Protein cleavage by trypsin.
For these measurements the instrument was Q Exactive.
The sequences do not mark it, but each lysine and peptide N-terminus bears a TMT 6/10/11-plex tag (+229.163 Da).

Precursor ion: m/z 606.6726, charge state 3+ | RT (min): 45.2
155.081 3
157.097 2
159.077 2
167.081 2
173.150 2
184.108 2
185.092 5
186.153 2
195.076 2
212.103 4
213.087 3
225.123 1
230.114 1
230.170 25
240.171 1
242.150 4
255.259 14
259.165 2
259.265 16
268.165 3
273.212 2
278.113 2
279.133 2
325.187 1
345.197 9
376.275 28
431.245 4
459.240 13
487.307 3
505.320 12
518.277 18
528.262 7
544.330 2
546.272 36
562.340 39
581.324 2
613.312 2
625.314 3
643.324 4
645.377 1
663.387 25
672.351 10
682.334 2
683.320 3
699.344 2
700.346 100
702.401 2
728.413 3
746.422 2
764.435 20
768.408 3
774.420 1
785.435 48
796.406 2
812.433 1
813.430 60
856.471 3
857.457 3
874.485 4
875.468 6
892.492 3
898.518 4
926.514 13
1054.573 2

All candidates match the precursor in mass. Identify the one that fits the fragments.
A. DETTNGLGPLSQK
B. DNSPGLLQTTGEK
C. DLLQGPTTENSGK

The answer is B, DNSPGLLQTTGEK. The b and y ion matches total 2 for A, 14 for B and 2 for C.

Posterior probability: 99%
Ion assignments: 376.275 = y1, 505.320 = y2, 562.340 = y3, 663.387 = y4, 764.435 = y5, 892.492 = y6, 345.197 = b1, 459.240 = b2, 546.272 = b3, 643.324 = b4, 700.346 = b5, 813.430 = b6, 926.514 = b7, 1054.573 = b8, 487.307 = y2-H2O, 544.330 = y3-H2O, 645.377 = y4-H2O, 746.422 = y5-H2O, 874.485 = y6-H2O, 875.468 = y6-NH3, 528.262 = b3-H2O, 625.314 = b4-H2O, 682.334 = b5-H2O, 683.320 = b5-NH3, 796.406 = b6-NH3, 431.245 = a2, 518.277 = a3, 672.351 = a5, 785.435 = a6, 898.518 = a7, 155.081 = int. PG, 157.097 = int. SP-CO, 159.077 = int. TG, 167.081 = int. SP-H2O, 185.092 = int. SP, 212.103 = int. QT-H2O, 230.114 = int. QT, 242.150 = int. LQ, 268.165 = int. PGL, 230.170 = tag ion